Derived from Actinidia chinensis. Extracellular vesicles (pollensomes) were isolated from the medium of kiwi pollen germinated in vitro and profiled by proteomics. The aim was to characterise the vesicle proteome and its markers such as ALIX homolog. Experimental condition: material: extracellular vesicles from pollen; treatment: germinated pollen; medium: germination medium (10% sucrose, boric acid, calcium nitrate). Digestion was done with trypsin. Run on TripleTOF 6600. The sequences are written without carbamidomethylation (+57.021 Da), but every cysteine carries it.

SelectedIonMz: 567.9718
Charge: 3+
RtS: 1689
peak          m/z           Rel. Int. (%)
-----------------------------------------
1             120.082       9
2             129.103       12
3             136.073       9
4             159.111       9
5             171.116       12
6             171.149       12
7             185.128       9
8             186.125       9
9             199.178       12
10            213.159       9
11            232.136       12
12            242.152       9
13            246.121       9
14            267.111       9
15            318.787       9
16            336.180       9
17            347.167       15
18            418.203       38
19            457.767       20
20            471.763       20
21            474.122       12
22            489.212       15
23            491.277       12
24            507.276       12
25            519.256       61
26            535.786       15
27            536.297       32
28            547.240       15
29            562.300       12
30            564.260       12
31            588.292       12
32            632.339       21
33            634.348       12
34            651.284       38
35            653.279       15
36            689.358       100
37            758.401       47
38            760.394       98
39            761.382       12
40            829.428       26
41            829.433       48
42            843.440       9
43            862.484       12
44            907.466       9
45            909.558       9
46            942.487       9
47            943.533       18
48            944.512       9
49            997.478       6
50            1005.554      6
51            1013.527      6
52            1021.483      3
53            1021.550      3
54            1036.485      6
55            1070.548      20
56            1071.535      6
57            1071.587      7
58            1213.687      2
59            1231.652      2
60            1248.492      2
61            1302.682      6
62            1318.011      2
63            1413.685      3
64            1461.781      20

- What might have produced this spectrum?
  VDHHIGVAIAGLTADGR - 0.99

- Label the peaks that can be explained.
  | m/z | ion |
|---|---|
| 689.358 | y7 |
| 760.394 | y8 |
| 519.256 | y5 |
| 829.433 | b8 |
| 758.401 | b7 |
| 418.203 | y4 |
| 632.339 | y6 |
| 471.763 | b9++ |
| 347.167 | y3 |
| 489.212 | b4 |
| 535.786 | b11++ |
| 507.276 | b10++ |
| 562.300 | precursor-NH3+++ |
| 185.128 | AI internal |
| 242.152 | IAG internal |
| 336.180 | y7-H2O++ |
| 944.512 | y10 |
| 1213.687 | y13 |

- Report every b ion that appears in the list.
  b4, b7, b8, b9, b10 and b11.

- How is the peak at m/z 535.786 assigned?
  Assignment for m/z 535.786: b11++, i.e. the first 11 residues (VDHHIGVAIAG), charge 2+.

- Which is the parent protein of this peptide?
  Proteasome subunit alpha type (CEY00_Acc04622, A0A2R6RMR3), residues 66 to 82; the same sequence is also encoded elsewhere (other genes: 1).